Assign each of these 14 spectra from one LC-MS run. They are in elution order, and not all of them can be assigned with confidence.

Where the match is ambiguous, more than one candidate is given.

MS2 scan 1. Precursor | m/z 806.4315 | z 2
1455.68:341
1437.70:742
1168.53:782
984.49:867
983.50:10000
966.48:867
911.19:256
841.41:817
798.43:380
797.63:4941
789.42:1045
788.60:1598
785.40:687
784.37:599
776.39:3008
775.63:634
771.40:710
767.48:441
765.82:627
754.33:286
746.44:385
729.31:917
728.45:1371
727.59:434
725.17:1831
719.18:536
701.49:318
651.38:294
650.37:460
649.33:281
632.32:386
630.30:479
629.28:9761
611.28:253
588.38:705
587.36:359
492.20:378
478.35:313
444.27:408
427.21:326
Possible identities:
1. [TMT6plex]-AWQRPDGQPATR (80%)
2. something unlisted (20%)
Ion assignments: y4 (444.27) | y6 +GQ (629.28) | y8 +PD (841.41) | b4 (771.40) | b6 +PD (983.50) | b6(2+) (492.20) | b8 +GQ (1168.53) | b11 +PAT (1437.70) | y4-17 (427.21) | y6-18 (611.28) | b4-17 (754.33) | b6-17 (966.48) | a3 (587.36) | prec-18(2+) (797.63) | y6 13C (630.30) | b6 13C (984.49)

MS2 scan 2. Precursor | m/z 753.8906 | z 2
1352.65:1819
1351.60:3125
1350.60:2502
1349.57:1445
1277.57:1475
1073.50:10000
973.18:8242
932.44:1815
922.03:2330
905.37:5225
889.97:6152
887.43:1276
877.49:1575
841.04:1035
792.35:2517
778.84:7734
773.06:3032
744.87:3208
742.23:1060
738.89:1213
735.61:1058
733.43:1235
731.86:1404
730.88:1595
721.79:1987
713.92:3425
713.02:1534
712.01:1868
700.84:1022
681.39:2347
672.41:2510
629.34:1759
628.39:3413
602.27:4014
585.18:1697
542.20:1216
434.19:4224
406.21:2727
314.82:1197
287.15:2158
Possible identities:
1. [TMT6plex]-GFP[Oxidation]GTSLP[Oxidation]GP[Oxidation]SGR (35%)
2. something unlisted (65%)
Ion assignments: y6 (602.27) | y11 (1073.50) | b1 +[TMT6plex]-G (287.15) | b2 +F (434.19) | b6 (792.35) | b7 +L (905.37) | y6-17 (585.18) | b7-18 (887.43) | a2 (406.21) | a7 (877.49) | prec-18(2+) (744.87)

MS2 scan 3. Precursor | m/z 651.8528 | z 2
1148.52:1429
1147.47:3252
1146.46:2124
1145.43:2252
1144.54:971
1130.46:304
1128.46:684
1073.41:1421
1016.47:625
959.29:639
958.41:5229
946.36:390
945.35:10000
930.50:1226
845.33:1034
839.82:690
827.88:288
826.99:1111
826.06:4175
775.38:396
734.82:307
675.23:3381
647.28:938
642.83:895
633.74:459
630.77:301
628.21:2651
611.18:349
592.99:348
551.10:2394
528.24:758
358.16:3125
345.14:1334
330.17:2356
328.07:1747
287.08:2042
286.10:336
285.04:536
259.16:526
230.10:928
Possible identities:
1. [TMT6plex]-GAP[Oxidation]GFP[Oxidation]GLP[Oxidation]GR (75%)
2. something unlisted (25%)
Ion assignments: y3 +P[Oxidation]GR (345.14) | y6 +P[Oxidation]GL (628.21) | y7 +F (775.38) | y9 +P[Oxidation]G (945.35) | y10 +A (1016.47) | b1 +[TMT6plex]-G (287.08) | b2 +A (358.16) | b4 +P[Oxidation]G (528.24) | b5 +F (675.23) | b7 +P[Oxidation]G (845.33) | b8 +L (958.41) | b10 +P[Oxidation]G (1128.46) | y3-17 (328.07) | y6-17 (611.18) | a1 (259.16) | a2 (330.17) | a5 (647.28) | a8 (930.50) | prec-18(2+) (642.83) | y9 13C (946.36) | b8 13C (959.29)

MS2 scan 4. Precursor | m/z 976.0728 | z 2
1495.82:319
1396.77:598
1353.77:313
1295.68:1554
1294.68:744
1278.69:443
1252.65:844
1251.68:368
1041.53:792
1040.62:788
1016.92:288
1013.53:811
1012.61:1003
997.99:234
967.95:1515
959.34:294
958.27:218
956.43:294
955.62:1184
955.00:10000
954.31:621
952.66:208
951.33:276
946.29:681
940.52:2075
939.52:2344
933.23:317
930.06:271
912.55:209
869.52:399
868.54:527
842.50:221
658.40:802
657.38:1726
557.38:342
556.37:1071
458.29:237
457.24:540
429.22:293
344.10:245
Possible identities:
1. [TMT6plex]-NIVTPR[Deamidated]TPPPSQGK[TMT6plex] (85%)
2. something unlisted (15%)
Error: +0.3 ppm
Order not shown by the fragments: P5-R6, P9-K14
Ion assignments: y6 (842.50) | y7 +P (939.52) | y8 +T (1040.62) | y10 +PR[Deamidated] (1294.68) | b1 +[TMT6plex]-N (344.10) | b2 +I (457.24) | b3 +V (556.37) | b4 +T (657.38) | b7 +PR[Deamidated]T (1012.61) | a2 (429.22) | prec-17(2+) (967.95) | b3 13C (557.38) | b4 13C (658.40) | b7 13C (1013.53)

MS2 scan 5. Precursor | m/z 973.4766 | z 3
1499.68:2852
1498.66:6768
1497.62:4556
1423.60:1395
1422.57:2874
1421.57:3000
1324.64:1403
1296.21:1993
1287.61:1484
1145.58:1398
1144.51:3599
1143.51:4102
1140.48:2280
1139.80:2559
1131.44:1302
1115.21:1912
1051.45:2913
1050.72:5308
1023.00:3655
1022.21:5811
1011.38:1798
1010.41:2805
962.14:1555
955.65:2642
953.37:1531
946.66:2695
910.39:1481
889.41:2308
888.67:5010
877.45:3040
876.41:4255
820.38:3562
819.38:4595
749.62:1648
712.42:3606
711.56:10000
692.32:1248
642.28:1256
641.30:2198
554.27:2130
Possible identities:
1. [TMT6plex]-GFSGLQGPP[Oxidation]GPP[Oxidation]GSPGEQGPSGASGPAGPR (35%)
2. something unlisted (65%)
Ion assignments: y6 (554.27) | y7 +S (641.30) | y11 (953.37) | y12 +G (1010.41) | y15 +GEQ (1324.64) | y16 +P (1421.57) | y16(2+) (711.56) | y20(2+) (888.67) | y23(2+) +PP[Oxidation]G (1022.21) | y24(2+) +G (1050.72) | b6 (819.38) | b7 +G (876.41) | b10 +PP[Oxidation]G (1143.51) | b14 (1497.62) | b23(2+) (1139.80) | b7 13C (877.45) | y12 13C (1011.38) | b10 13C (1144.51) | y16 13C (1422.57)

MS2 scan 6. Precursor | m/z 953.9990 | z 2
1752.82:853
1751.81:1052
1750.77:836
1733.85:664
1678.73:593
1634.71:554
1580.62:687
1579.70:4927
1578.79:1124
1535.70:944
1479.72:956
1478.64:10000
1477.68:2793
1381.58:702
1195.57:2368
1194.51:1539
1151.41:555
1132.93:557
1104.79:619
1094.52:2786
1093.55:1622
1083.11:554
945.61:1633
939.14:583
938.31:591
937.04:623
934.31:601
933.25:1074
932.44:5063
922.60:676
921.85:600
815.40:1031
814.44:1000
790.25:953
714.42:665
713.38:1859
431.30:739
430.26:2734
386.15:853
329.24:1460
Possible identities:
1. [TMT6plex]-VTPGETPSWTGSGFVR (75%)
2. something unlisted (25%)
Ion assignments: y10 (1093.55) | y11 +T (1194.51) | y14 +PGE (1477.68) | y15 +T (1578.79) | y15(2+) (790.25) | b1 +[TMT6plex]-V (329.24) | b2 +T (430.26) | b5 +PGE (713.38) | b6 +T (814.44) | b2 13C (431.30) | b5 13C (714.42)

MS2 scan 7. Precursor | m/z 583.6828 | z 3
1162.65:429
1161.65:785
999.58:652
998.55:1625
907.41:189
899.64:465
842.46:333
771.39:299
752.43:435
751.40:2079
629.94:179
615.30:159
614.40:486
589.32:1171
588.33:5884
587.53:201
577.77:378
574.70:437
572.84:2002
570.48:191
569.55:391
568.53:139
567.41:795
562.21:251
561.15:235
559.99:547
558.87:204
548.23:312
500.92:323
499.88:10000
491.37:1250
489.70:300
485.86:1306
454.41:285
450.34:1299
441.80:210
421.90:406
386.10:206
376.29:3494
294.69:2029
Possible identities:
1. [TMT6plex]-ASLLR[Deamidated]AGVYPDK[TMT6plex] (90%)
Error: +1.6 ppm
Order not shown by the fragments: A1-L4
Ion assignments: y1 +K[TMT6plex] (376.29) | y2 +D (491.37) | y3 +P (588.33) | y3(2+) (294.69) | y4 +Y (751.40) | y6 +GV (907.41) | y6(2+) (454.41) | y7(2+) +A (489.70) | b4 (614.40) | b5 +R[Deamidated] (771.39) | b6 +A (842.46) | b6(2+) (421.90) | b7 +G (899.64) | b7(2+) (450.34) | b8 +V (998.55) | b8(2+) (499.88) | b9 +Y (1161.65) | b9-17(2+) or b9-18(2+) (572.84) | prec-18(3+) (577.77) | y3 13C (589.32) | b4 13C (615.30) | y4 13C (752.43) | b8 13C (999.58) | b9 13C (1162.65)

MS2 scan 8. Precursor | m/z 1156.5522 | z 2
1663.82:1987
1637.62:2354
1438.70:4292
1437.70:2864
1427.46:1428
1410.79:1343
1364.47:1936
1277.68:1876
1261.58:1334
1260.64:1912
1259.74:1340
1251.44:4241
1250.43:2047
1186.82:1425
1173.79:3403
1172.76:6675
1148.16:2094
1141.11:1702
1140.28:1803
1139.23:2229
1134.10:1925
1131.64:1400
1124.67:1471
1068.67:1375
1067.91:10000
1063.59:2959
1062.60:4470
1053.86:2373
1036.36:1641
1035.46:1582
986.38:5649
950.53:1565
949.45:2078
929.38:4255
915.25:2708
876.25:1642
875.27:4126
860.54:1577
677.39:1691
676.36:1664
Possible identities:
1. [TMT6plex]-LYGITTALSQC[Carbamidomethyl]PQGHNYC[Carbamidomethyl] (90%)
Error: -1.3 ppm
Order not shown by the fragments: L1-I4, T5-A7, S9-Q10, P12-C18
Ion assignments: y7 (875.27) | y8 +C[Carbamidomethyl] (1035.46) | y10 +SQ (1250.43) | b4 (676.36) | b7 +TTA (949.45) | b8 +L (1062.60) | b10 +SQ (1277.68) | b11 +C[Carbamidomethyl] (1437.70) | b6-18 (860.54) | b9-18 (1131.64) | b10-18 (1259.74) | b10-17 (1260.64) | y7 13C (876.25) | b7 13C (950.53) | b8 13C (1063.59) | b10-17 13C (1261.58)

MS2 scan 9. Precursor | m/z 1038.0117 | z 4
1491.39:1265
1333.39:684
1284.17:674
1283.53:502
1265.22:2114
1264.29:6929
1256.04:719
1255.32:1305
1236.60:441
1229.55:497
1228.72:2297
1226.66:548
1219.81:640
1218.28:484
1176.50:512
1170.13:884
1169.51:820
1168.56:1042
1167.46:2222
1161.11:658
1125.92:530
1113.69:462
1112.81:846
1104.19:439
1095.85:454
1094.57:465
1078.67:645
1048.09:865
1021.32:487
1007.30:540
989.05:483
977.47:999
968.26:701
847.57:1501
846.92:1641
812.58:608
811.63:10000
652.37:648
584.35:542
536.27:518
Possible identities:
1. [TMT6plex]-TGYTPDITGTSC[Carbamidomethyl]VDLNEC[Carbamidomethyl]NQAPK[TMT6plex]PC[Carbamidomethyl]NFIC[Carbamidomethyl]K[TMT6plex] selected as M+1 (80%)
2. something unlisted (20%)
Ion assignments: y2 +C[Carbamidomethyl]K[TMT6plex] (536.27) | y7 (1167.46) | y7(2+) (584.35) | y9(2+) +PK[TMT6plex] (811.63) | y10(2+) +A (846.92) | y12(2+) +NQ (968.26) | y13(2+) +C[Carbamidomethyl] (1048.09) | y14(2+) +E (1112.81) | y17(2+) +DLN (1283.53) | y18(2+) +V (1333.39) | b4 (652.37) | b7 +PDI (977.47) | b8 +T (1078.67) | b10 +GT (1236.60) | b20(2+) (1228.72) | b21(2+) +A (1264.29) | b23(2+) +PK[TMT6plex] (1491.39) | b21-18(2+) (1255.32) | y7 13C (1168.56)

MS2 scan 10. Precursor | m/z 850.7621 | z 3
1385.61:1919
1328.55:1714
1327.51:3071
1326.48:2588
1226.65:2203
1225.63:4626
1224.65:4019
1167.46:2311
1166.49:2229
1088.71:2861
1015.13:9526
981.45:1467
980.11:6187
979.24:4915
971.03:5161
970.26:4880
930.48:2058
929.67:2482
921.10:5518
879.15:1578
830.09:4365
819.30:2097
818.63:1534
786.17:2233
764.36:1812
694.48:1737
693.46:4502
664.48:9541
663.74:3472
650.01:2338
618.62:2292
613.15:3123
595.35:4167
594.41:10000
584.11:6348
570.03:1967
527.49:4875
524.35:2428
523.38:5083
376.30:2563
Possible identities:
1. [TMT6plex]-GWGPHC[Carbamidomethyl]EIC[Carbamidomethyl]PFQ[Deamidated]GTVAFK[TMT6plex] (95%)
Error: +1.7 ppm
Order not shown by the fragments: G1-H5, C6-E7, P10-F11, Q12-G13
Ion assignments: y1 +K[TMT6plex] (376.30) | y2 +F (523.38) | y3 +A (594.41) | y4 +V (693.46) | y9 (1224.65) | y9(2+) (613.15) | b5 (764.36) | b7(2+) +C[Carbamidomethyl]E (527.49) | b8 +I (1166.49) | b8(2+) (584.11) | b9 +C[Carbamidomethyl] (1326.48) | b9(2+) (663.74) | b11(2+) +PF (786.17) | b13(2+) +Q[Deamidated]G (879.15) | b14(2+) +T (929.67) | b15(2+) +V (979.24) | y3 13C (595.35) | y4 13C (694.48)

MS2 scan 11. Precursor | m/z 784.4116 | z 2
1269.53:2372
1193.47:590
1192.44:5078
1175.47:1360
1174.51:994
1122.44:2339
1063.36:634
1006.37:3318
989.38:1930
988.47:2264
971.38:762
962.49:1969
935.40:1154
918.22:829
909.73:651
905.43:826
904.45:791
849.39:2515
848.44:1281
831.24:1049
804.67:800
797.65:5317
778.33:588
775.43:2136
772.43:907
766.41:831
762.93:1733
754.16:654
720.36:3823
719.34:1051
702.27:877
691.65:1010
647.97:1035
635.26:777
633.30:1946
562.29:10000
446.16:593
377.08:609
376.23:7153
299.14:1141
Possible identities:
1. NALFC[Carbamidomethyl]LESAWK[TMT6plex] (99%)
Error: +1.2 ppm
Order not shown by the fragments: N1-L3
Ion assignments: y1 +K[TMT6plex] (376.23) | y2 +W (562.29) | y3 +A (633.30) | y4 +S (720.36) | y5 +E (849.39) | y6 +L (962.49) | y7 +C[Carbamidomethyl] (1122.44) | y8 +F (1269.53) | y8(2+) (635.26) | b3 +NAL (299.14) | b4 +F (446.16) | b6 +C[Carbamidomethyl]L (719.34) | b7 +E (848.44) | b8 +S (935.40) | b9 +A (1006.37) | b10 +W (1192.44) | b6-17 (702.27) | b7-17 (831.24) | b9-18 (988.47) | b10-18 (1174.51) | b10-17 (1175.47) | prec-18(2+) (775.43) | y1 13C (377.08) | b10 13C (1193.47)

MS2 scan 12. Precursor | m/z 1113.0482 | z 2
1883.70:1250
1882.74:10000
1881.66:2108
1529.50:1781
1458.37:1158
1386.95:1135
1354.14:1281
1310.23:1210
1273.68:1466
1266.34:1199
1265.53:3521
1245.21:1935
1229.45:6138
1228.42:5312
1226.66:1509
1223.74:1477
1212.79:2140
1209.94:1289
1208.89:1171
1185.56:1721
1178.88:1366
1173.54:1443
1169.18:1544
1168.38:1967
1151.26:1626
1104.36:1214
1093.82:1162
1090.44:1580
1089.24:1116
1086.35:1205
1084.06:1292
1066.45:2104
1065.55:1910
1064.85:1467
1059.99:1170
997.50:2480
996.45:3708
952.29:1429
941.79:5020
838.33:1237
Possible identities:
1. [TMT6plex]-LPQQAN[Deamidated]DYLNSFNWER (35%)
2. [TMT6plex]-LPQ[Deamidated]QANDYLNSFNWER (5%)
3. [TMT6plex]-LPQQ[Deamidated]ANDYLNSFNWER (5%)
4. something unlisted (55%)
Ion assignments, taking the likeliest candidate: y6 (838.33) | y7 +N (952.29) | y8 +L (1065.55) | y9 +Y (1228.42) | y11 +N[Deamidated]D (1458.37) | y12 +A (1529.50) | y15 +PQQ (1882.74) | y15(2+) (941.79) | b9 (1273.68) | y15 13C (1883.70)

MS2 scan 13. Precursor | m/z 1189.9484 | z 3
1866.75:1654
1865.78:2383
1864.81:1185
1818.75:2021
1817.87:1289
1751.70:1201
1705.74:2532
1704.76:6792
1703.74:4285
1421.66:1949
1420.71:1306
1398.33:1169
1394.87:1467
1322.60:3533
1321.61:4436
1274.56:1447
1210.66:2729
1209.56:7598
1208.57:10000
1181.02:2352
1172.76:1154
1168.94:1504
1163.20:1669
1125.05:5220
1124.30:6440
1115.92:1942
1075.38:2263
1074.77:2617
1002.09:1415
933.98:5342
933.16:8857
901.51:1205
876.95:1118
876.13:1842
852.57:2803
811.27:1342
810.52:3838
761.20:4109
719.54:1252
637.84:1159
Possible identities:
1. [TMT6plex]-SSVMNM[Oxidation]HEIYTVLNPGEVLPTAFEASEK[TMT6plex] (45%)
2. [TMT6plex]-SSVM[Oxidation]NMHEIYTVLNPGEVLPTAFEASEK[TMT6plex] (40%)
3. something unlisted (15%)
Ion assignments, taking the likeliest candidate: y9 (1208.57) | y10 +L (1321.61) | y11 +V (1420.71) | y14 +PGE (1703.74) | y14(2+) (852.57) | y15 +N (1817.87) | b9 (1274.56) | b9(2+) (637.84) | b10(2+) +Y (719.54) | b13(2+) +TVL (876.13) | b14 +N (1864.81) | b14(2+) (933.16) | b17(2+) +PGE (1074.77) | b18(2+) +V (1124.30) | b19(2+) +L (1181.02) | y9 13C (1209.56) | y10 13C (1322.60)

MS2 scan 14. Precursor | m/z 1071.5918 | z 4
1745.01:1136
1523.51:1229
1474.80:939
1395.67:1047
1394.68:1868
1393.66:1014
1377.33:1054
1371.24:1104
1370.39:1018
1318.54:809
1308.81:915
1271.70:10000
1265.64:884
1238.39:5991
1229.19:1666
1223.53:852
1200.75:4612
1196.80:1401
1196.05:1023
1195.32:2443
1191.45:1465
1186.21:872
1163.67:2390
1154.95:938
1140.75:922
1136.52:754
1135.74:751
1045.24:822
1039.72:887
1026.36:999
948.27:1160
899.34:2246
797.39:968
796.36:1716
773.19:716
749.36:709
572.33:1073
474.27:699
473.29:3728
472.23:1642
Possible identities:
1. [TMT6plex]-LEPQVPEQWAELELIVQ[Deamidated]RPGPVPAHSLC[Carbamidomethyl]GHLVPK[TMT6plex] (35%)
2. [TMT6plex]-LEPQVPEQWAELELIVQR[Deamidated]PGPVPAHSLC[Carbamidomethyl]GHLVPK[TMT6plex] (15%)
3. [TMT6plex]-LEPQVPEQ[Deamidated]WAELELIVQRPGPVPAHSLC[Carbamidomethyl]GHLVPK[TMT6plex] (15%)
4. [TMT6plex]-LEPQVPEQWAELELIVQRPGPVPAHSLC[Carbamidomethyl]GHLVPK[TMT6plex] selected as M+1 (10%)
5. something unlisted (25%)
Ion assignments, taking the likeliest candidate: y2 +PK[TMT6plex] (473.29) | y3 +V (572.33) | y7 (1039.72) | y12(2+) (773.19) | y16(2+) (948.27) | y17(2+) +R (1026.36) | y20(2+) +IVQ[Deamidated] (1196.80) | y25(2+) (1474.80) | y29(3+) (1163.67) | b2 +[TMT6plex]-LE (472.23) | b5 +PQV (796.36) | b18(2+) (1195.32) | b22(2+) (1370.39) | b29(3+) (1154.95) | b30(3+) +H (1200.75) | b31(3+) +L (1238.39) | b9-18 (1318.54) | b18-18(2+) (1186.21) | y2 13C (474.27) | b5 13C (797.39)

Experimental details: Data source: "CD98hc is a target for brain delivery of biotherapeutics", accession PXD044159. Taxon: Homo sapiens. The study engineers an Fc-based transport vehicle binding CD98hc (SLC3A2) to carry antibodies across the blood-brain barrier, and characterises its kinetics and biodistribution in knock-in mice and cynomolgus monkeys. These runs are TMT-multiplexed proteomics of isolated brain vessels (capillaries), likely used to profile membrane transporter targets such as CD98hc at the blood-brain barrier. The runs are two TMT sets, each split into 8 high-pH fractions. The peptides result from digestion with trypsin. MS2 spectra: CID, acquired on Orbitrap Fusion. Low-resolution MS/MS; allow 0.5 m/z on fragment masses.